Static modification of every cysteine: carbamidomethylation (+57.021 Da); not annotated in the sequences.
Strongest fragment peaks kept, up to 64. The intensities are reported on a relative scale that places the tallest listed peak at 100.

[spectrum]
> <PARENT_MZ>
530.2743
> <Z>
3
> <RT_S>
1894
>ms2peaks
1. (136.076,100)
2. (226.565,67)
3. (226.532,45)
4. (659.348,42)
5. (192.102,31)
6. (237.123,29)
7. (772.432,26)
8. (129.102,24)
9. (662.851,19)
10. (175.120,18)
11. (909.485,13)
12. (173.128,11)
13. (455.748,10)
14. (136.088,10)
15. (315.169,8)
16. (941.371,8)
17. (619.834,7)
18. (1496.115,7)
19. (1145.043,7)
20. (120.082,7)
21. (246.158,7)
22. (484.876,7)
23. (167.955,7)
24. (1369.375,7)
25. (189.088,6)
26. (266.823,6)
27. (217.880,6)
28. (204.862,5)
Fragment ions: 175.120 y1 +R | 246.158 y2 +A | 659.348 y6 | 772.432 y7 +L | 909.485 y8 +H | 662.851 y12 2+ | 237.123 a2 | 189.088 int. TS | 315.169 int. SIN | 136.076 Imm-Y
Sequences that fit:
#1 YTSINTHLGVEQAR - good, 90%
PTMs: none
Calculated monoisotopic mass: 1587.8005 Da
Precursor error: +0.3 ppm
Explained intensity: 50%
Bond coverage: 6 of 13
Precursor neutral mass: 1587.801 Da

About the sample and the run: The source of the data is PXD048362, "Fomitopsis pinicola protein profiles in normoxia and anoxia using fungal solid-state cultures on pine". The sample material stems from Fomitopsis pinicola. The protease here was trypsin. Instrument: Orbitrap Exploris 480.